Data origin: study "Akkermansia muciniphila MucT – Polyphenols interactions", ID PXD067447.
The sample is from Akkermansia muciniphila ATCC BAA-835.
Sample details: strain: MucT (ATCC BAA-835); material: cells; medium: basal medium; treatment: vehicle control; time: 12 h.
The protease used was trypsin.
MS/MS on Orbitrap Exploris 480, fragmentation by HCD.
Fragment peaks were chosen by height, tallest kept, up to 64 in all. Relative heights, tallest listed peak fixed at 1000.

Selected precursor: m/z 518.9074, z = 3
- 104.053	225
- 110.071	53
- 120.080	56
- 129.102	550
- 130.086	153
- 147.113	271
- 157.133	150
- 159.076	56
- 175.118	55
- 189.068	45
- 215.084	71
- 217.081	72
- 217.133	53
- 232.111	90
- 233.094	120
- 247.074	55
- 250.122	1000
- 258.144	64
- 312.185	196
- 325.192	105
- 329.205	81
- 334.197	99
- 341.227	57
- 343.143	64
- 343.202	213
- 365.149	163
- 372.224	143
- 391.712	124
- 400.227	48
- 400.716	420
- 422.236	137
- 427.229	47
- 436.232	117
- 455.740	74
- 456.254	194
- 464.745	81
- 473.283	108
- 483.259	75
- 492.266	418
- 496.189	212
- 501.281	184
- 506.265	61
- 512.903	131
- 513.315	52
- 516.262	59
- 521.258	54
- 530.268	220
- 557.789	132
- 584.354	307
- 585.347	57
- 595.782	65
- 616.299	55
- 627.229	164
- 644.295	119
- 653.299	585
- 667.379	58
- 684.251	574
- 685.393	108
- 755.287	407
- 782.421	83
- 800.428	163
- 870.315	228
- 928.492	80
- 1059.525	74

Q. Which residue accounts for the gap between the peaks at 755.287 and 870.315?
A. Spacing 115.028 -> aspartate (D), residue mass 115.027.

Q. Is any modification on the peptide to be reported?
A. Modifications to report: none.

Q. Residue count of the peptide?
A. The peptide has 14 residues.

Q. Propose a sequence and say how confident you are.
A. ALRDKTDAGMMDCK
Estimated probability: 99%
Not ruled out: none close

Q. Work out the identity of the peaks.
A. 104.053 [Imm-M]; 129.102 [y1-H2O]; 130.086 [y1-NH3]; 147.113 [y1]; 157.133 [a2]; 189.068 [GM internal]; 217.081 [TD internal]; 232.111 [y2-H2O]; 233.094 [y2-NH3]; 247.074 [MD internal]; 250.122 [y2]; 334.197 [b6-H2O++]; 341.227 [b3]; 343.202 [b6++]; 365.149 [y3]; 391.712 [b7-H2O++]; 400.716 [b7++]; 427.229 [b8-H2O++]; 436.232 [b8++]; 455.740 [b9-H2O++]; 456.254 [b4]; 464.745 [b9++]; 496.189 [y4]; 501.281 [RDKT internal]; 512.903 [parent-H2O+++]; 513.315 [LRDK internal]; 521.258 [b10-H2O++]; 530.268 [b10++]; 584.354 [b5]; 595.782 [b11++]; 627.229 [y5]; 644.295 [b12-H2O++]; 653.299 [b12++]; 684.251 [y6]; 685.393 [b6]; 755.287 [y7]; 782.421 [b7-H2O]; 800.428 [b7]; 870.315 [y8]; 928.492 [b9]; 1059.525 [b10]

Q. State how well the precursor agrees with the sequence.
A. Theory gives m/z 518.9073; the error is then +0.2 ppm.

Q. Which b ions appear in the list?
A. b3, b4, b5, b6, b7, b8, b9, b10, b11 and b12.

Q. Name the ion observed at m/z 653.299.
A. mz=653.299; ion=b12++; description=the first 12 residues (ALRDKTDAGMMD), charge 2+